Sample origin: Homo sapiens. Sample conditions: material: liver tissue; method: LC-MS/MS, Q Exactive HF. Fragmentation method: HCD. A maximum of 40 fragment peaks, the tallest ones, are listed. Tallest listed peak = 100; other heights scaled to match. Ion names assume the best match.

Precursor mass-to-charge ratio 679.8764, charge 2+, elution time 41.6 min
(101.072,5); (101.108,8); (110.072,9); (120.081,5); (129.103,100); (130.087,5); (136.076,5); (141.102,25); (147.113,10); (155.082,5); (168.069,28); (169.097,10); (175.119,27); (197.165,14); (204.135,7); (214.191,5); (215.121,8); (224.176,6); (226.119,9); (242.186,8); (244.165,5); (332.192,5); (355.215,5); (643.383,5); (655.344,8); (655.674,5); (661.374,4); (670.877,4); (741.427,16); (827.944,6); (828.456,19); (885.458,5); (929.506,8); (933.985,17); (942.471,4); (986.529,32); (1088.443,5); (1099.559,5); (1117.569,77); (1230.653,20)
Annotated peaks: y1 (175.119) | y6 (741.427) | y8 (929.506) | y9 (986.529) | y10 (1117.569) | y11 (1230.653) | b2 (242.186) | y10-H2O (1099.559) | b2-H2O (224.176) | b3-H2O (355.215) | a1 (101.108) | a2 (214.191) | p-H2O^2 (670.877) | imm Q (101.072)
Rank 1: KIMGTSPLQIDR - 99%
Molecular formula: C58H103N17O18S
Precursor error: -0.4 ppm
Organism: Homo sapiens
Residues the ladder does not order: T5-S6, P7-D11